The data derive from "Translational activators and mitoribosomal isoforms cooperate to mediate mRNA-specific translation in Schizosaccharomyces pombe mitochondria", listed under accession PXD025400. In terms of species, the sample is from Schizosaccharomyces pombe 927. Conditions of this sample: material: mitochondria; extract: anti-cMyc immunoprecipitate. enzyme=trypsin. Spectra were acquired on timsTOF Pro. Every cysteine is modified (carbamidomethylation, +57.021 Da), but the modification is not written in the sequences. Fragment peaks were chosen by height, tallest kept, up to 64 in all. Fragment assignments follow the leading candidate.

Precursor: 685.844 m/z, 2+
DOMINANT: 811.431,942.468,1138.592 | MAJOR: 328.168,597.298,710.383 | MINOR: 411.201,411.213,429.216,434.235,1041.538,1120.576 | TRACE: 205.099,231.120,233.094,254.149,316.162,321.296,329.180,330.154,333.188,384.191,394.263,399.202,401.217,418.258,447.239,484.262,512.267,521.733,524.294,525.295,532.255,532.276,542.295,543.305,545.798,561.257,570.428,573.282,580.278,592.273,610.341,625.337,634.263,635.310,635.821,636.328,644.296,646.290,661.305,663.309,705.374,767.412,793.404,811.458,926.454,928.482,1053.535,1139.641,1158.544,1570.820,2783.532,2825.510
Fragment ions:
y3 +ASR: 333.188
y4 +T: 434.235
y5 +Y: 597.298
y6 +I: 710.383
y7 +T: 811.431
y8 +M: 942.468
y9 +V: 1041.538
y10 +P: 1138.592
b2 +TM: 233.094
b4 +PV: 429.216
b6 +MT: 661.305
y3-NH3: 316.162
y5-NH3: 580.278
y9-H2O 2+: 512.267
y10-H2O: 1120.576
b4-H2O: 411.201
a2: 205.099
int. MPV: 328.168
Best hit: TMPVMTIYTASR, very high
Modified residues: none; Molecular formula: C59H99N15O18S2; Calculated mass: 1369.6734 Da; Explained intensity: 83%; Bonds covered: 8 of 11; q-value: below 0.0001; Protein match: Lanosterol 14-alpha demethylase erg11 (erg11, Q09736); Position in protein: 174-185; Precursor neutral mass: 1369.673 Da